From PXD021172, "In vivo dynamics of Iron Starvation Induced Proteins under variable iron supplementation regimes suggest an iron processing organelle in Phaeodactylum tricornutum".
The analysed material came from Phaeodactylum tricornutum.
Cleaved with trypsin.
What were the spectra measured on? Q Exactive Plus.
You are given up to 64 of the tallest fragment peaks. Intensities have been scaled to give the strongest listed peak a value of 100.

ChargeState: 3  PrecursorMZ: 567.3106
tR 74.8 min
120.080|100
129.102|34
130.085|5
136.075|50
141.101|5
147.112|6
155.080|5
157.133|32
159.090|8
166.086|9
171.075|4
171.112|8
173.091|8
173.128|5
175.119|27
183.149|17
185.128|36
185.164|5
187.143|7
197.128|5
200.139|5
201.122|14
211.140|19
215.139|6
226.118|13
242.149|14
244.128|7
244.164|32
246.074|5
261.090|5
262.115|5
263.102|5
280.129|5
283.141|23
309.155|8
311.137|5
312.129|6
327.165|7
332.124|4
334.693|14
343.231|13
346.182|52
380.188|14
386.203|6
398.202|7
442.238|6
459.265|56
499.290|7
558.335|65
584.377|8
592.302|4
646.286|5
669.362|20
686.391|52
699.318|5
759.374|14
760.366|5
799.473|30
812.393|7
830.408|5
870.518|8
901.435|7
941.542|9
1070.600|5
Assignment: IAATAAMEAALQVIGNR
Posterior probability: 99%
Next best: none
Elemental formula: C72H126N22O23S
Theoretical neutral mass: 1698.9087 Da
Precursor error: +0.8 ppm
Explained intensity: 50%
Bond coverage: 11 of 16
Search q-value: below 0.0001
From protein: ABC transporter domain-containing protein (PHATRDRAFT_27838, B7G0T6)
Residues the ladder does not order: I1-A2, A3-A6, G15-N16
Ions assigned: internal AT-H2O = 155.08, a2 = 157.13, internal IG = 171.11, internal AT = 173.09, y1 = 175.12, b2 = 185.13, internal AAT-H2O = 226.12, internal LQ = 242.15, internal AAT = 244.13, internal ME = 261.09, y3 = 346.18, y4-NH3 = 442.24, y4 = 459.27, b6 = 499.29, y5 = 558.34, y6-NH3 = 669.36, y6 = 686.39, b8 = 759.37, y7 = 799.47, b9-H2O = 812.39, b9 = 830.41, y8 = 870.52, b10 = 901.44, y9 = 941.54, y10 = 1070.60